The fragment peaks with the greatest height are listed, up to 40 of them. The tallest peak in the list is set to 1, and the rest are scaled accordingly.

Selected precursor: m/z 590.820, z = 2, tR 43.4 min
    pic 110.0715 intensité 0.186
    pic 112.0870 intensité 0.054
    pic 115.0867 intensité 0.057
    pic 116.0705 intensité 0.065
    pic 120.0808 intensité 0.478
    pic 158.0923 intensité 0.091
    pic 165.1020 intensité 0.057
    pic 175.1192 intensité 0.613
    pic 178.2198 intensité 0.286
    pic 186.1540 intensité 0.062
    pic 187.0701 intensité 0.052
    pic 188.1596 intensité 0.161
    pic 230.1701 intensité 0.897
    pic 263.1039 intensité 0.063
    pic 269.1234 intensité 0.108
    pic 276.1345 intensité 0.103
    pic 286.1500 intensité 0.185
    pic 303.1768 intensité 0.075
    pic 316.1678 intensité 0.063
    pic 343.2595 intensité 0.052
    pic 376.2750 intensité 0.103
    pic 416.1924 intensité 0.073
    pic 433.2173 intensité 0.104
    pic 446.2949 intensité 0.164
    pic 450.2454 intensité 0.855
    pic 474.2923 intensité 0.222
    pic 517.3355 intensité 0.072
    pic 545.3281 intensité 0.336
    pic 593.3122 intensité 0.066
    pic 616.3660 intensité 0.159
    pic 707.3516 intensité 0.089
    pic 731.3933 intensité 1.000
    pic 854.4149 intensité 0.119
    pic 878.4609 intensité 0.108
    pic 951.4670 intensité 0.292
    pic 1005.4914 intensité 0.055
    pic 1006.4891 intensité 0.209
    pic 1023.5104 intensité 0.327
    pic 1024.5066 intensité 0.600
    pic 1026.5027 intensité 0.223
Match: [TMT6plex]-PFAADFQR - almost certain
Mods: a TMT 6/10/11-plex tag on the N-terminus
Molecular formula: C52[13C]4H82N13[15N]O14
Cleavages seen: 7 of 7
Observed mass: 1179.625 Da
Residues whose order the peaks leave open: none
Explained peaks:
    pic 110.0715 intensité 0.186 (unassigned)
    pic 112.0870 intensité 0.054 (imm. R-NH3)
    pic 115.0867 intensité 0.057 (unassigned)
    pic 116.0705 intensité 0.065 (unassigned)
    pic 120.0808 intensité 0.478 (imm. F)
    pic 158.0923 intensité 0.091 (y1-NH3)
    pic 165.1020 intensité 0.057 (unassigned)
    pic 175.1192 intensité 0.613 (y1)
    pic 178.2198 intensité 0.286 (unassigned)
    pic 186.1540 intensité 0.062 (unassigned)
    pic 187.0701 intensité 0.052 (int(AD))
    pic 188.1596 intensité 0.161 (unassigned)
    pic 230.1701 intensité 0.897 (intact tag)
    pic 263.1039 intensité 0.063 (int(DF))
    pic 269.1234 intensité 0.108 (unassigned)
    pic 276.1345 intensité 0.103 (int(FQ))
    pic 286.1500 intensité 0.185 (y2-NH3)
    pic 303.1768 intensité 0.075 (y2)
    pic 316.1678 intensité 0.063 (unassigned)
    pic 343.2595 intensité 0.052 (unassigned)
    pic 376.2750 intensité 0.103 (unassigned)
    pic 416.1924 intensité 0.073 (unassigned)
    pic 433.2173 intensité 0.104 (y3-NH3)
    pic 446.2949 intensité 0.164 (a2)
    pic 450.2454 intensité 0.855 (y3)
    pic 474.2923 intensité 0.222 (b2)
    pic 517.3355 intensité 0.072 (a3)
    pic 545.3281 intensité 0.336 (b3)
    pic 593.3122 intensité 0.066 (unassigned)
    pic 616.3660 intensité 0.159 (b4)
    pic 707.3516 intensité 0.089 (y6)
    pic 731.3933 intensité 1.000 (b5)
    pic 854.4149 intensité 0.119 (y7)
    pic 878.4609 intensité 0.108 (b6)
    pic 951.4670 intensité 0.292 (unassigned)
    pic 1005.4914 intensité 0.055 (unassigned)
    pic 1006.4891 intensité 0.209 (unassigned)
    pic 1023.5104 intensité 0.327 (unassigned)
    pic 1024.5066 intensité 0.600 (unassigned)
    pic 1026.5027 intensité 0.223 (unassigned)

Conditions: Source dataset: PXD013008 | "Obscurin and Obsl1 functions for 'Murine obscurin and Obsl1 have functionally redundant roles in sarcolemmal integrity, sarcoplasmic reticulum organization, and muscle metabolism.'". The sample was sourced from Mus musculus. Sample conditions: run type: fraction series; material: tibialis anterior muscle. Proteins were proteolysed with trypsin. Measured on LTQ Orbitrap Elite (HCD).